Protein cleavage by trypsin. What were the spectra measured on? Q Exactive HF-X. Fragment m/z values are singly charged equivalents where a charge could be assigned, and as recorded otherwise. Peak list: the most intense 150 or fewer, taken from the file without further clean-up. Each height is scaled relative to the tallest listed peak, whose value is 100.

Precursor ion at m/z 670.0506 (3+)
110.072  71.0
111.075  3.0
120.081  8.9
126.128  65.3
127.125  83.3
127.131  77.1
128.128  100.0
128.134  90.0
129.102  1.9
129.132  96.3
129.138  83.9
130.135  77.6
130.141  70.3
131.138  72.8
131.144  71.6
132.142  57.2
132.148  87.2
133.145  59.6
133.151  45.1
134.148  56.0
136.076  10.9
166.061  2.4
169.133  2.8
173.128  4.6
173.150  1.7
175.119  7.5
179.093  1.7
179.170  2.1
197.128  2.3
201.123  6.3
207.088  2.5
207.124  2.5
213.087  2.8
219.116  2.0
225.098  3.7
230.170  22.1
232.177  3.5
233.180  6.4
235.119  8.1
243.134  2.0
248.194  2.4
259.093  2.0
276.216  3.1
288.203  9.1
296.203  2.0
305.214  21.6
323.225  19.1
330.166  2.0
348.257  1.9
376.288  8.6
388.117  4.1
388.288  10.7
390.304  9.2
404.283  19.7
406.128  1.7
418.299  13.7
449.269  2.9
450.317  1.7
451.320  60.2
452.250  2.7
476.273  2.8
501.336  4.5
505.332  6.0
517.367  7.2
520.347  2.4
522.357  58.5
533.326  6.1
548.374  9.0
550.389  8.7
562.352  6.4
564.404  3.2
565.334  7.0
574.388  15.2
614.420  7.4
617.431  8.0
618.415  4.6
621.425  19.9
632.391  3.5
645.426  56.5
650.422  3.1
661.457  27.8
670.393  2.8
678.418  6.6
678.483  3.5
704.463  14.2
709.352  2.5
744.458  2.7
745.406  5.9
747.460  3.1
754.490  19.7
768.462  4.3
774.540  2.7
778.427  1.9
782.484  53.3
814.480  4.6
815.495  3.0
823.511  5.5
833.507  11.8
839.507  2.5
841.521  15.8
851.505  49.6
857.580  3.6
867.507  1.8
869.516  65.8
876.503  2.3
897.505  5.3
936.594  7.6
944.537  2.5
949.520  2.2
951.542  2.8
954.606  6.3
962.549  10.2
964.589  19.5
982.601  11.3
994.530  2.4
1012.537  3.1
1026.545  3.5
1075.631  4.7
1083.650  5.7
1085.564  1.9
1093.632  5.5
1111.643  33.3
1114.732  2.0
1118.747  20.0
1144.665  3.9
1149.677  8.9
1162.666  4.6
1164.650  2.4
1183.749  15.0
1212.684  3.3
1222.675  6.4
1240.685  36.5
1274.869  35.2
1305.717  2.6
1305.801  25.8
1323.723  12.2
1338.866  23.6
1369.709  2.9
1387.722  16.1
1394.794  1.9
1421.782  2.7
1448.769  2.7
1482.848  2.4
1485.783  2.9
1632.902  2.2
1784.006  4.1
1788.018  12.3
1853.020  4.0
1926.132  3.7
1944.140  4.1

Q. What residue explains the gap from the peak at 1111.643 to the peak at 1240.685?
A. The step is 129.042; glutamate (E) has residue mass 129.043 and matches it.

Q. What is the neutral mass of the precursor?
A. 2007.130 Da, calculated as (m/z − 1.00728) × 3.

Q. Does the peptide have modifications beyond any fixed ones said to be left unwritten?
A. Yes, the following: a TMTpro tag on the N-terminus, oxidation on M10 and a TMTpro tag on K13.

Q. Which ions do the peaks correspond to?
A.
- 128.128: reporter
- 129.132: reporter
- 128.134: reporter
- 132.148: reporter
- 129.138: reporter
- 127.125: reporter
- 130.135: reporter
- 127.131: reporter
- 131.138: reporter
- 131.144: reporter
- 110.072: immonium H
- 130.141: reporter
- 869.516: b6
- 126.128: reporter
- 451.320: y1
- 133.145: reporter
- 522.357: y2
- 132.142: reporter
- 645.426: b4
- 134.148: reporter
- 782.484: b5
- 851.505: b6-H2O
- 133.151: reporter
- 1240.685: b9
- 1111.643: b8
- 305.214: tag ion
- 621.425: y3
- 404.283: b1
- 754.490: a5
- 964.589: b7-H2O
- 1387.722: b10
- 841.521: a6
- 574.388: b3
- 704.463: y4-CH4SO
- 1323.723: b10-CH4SO
- 833.507: y5-CH4SO
- 982.601: b7
- 962.549: y6-CH4SO
- 376.288: a1
- 617.431: a4
- 517.367: b2
- 1222.675: b9-H2O
- 201.123: SL internal
- 954.606: a7
- 505.332: y2-NH3
- 1083.650: a8
- 1093.632: b8-H2O
- 897.505: y5
- 1075.631: y7-CH4SO
- 173.128: SL-CO internal
- 1162.666: y8-CH4SO
- 768.462: y4
- 388.117: EEM[Oxidation]-H2O internal
- 225.098: HS internal
- 1026.545: y6
- 1212.684: a9
- 111.075: immonium H isotope
- 1369.709: b10-H2O
- 207.088: HS-H2O internal
- 259.093: EE internal
- 243.134: LE internal
- 330.166: SLE internal
- 406.128: EEM[Oxidation] internal

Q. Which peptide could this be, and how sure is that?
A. [TMTpro]-VIGAHSLEEM[Oxidation]VAK[TMTpro] (very high, 99%)

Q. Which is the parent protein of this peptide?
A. 6-phosphogluconate dehydrogenase, decarboxylating (PGD, A0A9F5IKN9), residues 39 to 51.